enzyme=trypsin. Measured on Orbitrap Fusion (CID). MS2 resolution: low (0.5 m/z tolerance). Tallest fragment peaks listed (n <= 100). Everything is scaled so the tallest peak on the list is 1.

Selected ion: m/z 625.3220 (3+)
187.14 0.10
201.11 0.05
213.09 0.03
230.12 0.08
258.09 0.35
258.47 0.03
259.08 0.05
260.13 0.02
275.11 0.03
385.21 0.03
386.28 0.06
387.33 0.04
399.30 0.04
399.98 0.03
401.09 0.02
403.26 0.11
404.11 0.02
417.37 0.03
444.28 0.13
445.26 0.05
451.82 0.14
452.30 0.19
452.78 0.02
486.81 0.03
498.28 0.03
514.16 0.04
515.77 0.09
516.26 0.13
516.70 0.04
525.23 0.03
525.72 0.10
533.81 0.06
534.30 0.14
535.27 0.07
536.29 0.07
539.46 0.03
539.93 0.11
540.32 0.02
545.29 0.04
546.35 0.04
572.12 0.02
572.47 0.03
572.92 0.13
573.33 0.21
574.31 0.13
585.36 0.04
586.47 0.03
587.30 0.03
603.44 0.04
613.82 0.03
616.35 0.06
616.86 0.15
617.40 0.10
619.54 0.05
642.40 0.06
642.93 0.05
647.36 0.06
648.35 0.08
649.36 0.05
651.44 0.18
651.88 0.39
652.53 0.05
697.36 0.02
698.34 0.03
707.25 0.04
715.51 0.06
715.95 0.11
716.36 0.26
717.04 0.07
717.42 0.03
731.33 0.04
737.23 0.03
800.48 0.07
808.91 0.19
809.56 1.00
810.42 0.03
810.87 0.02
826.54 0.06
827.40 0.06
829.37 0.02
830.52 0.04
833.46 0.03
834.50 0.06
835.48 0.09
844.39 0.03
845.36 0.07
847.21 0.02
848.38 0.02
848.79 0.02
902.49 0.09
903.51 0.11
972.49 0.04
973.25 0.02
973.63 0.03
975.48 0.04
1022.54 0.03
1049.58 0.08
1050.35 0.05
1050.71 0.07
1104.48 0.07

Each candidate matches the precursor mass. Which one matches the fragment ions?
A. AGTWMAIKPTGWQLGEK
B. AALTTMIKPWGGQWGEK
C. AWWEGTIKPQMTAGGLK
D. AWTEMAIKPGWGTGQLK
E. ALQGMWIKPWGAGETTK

C, that is, AWWEGTIKPQMTAGGLK. Tally of matched b and y ions: 4 for A, 7 for B, 21 for C, 9 for D and 3 for E.

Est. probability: 0.99
Ion assignments:
  230.12 a(2)
  258.09 b(2)
  403.26 y(8)^2
  444.28 b(3)
  451.82 y(9)^2
  516.26 y(10)^2
  539.93 y(15)^3
  573.33 b(4)
  651.44 y(13)^2
  716.36 y(14)^2
  731.33 b(6)
  808.91 y(15)^2
  844.39 b(7)
  902.49 y(9)
  972.49 b(8)